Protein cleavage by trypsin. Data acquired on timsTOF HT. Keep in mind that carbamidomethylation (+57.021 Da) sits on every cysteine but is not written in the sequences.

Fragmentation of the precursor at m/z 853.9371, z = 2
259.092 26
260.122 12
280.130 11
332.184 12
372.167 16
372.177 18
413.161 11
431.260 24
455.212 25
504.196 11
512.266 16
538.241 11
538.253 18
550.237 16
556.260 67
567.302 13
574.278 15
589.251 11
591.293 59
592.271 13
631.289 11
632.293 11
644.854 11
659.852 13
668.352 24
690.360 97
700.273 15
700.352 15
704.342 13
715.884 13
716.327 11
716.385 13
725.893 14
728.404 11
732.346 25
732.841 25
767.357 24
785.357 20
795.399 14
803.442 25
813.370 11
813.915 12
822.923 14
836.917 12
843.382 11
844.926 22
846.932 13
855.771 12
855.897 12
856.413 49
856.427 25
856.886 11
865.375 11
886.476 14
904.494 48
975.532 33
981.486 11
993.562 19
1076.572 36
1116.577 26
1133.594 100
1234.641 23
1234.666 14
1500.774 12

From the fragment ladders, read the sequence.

The precursor at m/z 853.9371 with charge 2+ has a neutral mass of 1705.860 Da.

Take water plus a proton (19.018) as the start and read the y series from the C-terminus:
y? 431.260: +412.242 = an unresolved gap
y? 591.293: +160.033 = C(+57.02)
y? 690.360: +99.067 = V
y? 803.442: +113.082 = L/I
y? 904.494: +101.052 = T
y? 975.532: +71.038 = A
y? 1076.572: +101.040 = T
y? 1133.594: +57.022 = G
y? 1234.641: +101.047 = T
What remains between the final y ion and the whole peptide (MH+)? 472.23 = an unresolved gap

We read the b series from the N-terminus, starting from a proton (1.007):
b2 259.092: +258.085 = a mass that would fit E + E
b3 372.177: +113.085 = L/I
b5 574.278: +202.101 = a mass that would fit T + T
b6 631.289: +57.011 = G
b7 732.346: +101.057 = T
b? 1116.577: +384.231 = an unresolved gap

Given the precursor mass, the b ion at 372.177 and the y ion at 1234.641 break bonds that are 101.06 apart: T

The steps fix [258.085]LTTGTATLVC[412.242], where a mass stands for residues that they leave open. Read L as L or I.

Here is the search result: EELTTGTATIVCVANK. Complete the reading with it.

258.085: EE, 258.085 by calculation
412.242: VANK, 412.243 by calculation
The peptide's calculated mass is 1705.856 Da.

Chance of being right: 99%
Marked peaks: {"b_2": 259.09, "internal-TTG": 260.12, "b_3": 372.18, "y_4": 431.26, "b_4-H2O": 455.21, "b_5-H2O": 556.26, "y_11(2+)": 567.30, "b_5": 574.28, "y_5": 591.29, "b_6": 631.29, "y_13(2+)": 668.35, "y_6": 690.36, "a_7": 704.34, "y_14-H2O(2+)": 715.88, "y_14-NH3(2+)": 716.39, "b_7": 732.35, "b_8-H2O": 785.36, "y_7": 803.44, "prec-H2O(2+)": 844.93, "y_8-H2O": 886.48, "y_8": 904.49, "y_9": 975.53, "y_10": 1076.57, "b_11": 1116.58, "y_11": 1133.59, "y_12": 1234.64}